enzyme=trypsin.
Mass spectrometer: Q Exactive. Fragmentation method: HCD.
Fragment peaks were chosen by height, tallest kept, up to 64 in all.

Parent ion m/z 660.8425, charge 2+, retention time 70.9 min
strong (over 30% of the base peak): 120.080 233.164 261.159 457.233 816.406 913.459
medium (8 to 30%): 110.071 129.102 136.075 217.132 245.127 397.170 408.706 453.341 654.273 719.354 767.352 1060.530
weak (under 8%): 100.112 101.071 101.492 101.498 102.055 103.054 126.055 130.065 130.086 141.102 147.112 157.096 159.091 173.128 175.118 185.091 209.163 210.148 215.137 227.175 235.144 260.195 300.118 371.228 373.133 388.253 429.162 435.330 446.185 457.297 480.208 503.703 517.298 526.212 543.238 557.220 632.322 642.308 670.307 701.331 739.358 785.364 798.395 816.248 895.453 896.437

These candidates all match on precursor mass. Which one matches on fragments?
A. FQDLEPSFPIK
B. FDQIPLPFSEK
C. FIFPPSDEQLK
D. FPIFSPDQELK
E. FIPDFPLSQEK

Answer: C (FIFPPSDEQLK). Matched fragment ions of the b and y series: 2 for A, 1 for B, 12 for C, 7 for D and 3 for E.

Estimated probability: 99%
Fragment ions:
147.112  y(1)+ +K
260.195  y(2)+ +L
388.253  y(3)+ +Q
517.298  y(4)+ +E
632.322  y(5)+ +D
719.354  y(6)+ +S
816.406  y(7)+ +P
408.706  y(7)++
913.459  y(8)+ +P
457.233  y(8)++
1060.530  y(9)+ +F
261.159  b(2)+ +FI
129.102  y(1)-H2O+
130.086  y(1)-NH3+
371.228  y(3)-NH3+
798.395  y(7)-H2O+
895.453  y(8)-H2O+
896.437  y(8)-NH3+
233.164  a(2)+
157.096  int. PS-CO
185.091  int. PS
217.132  int. FP-CO
245.127  int. FP
300.118  int. PSD
373.133  int. DEQ
397.170  int. PPSD
429.162  int. PSDE
526.212  int. PPSDE
557.220  int. PSDEQ
654.273  int. PPSDEQ
101.071  imm. Q
102.055  imm. E
120.080  imm. F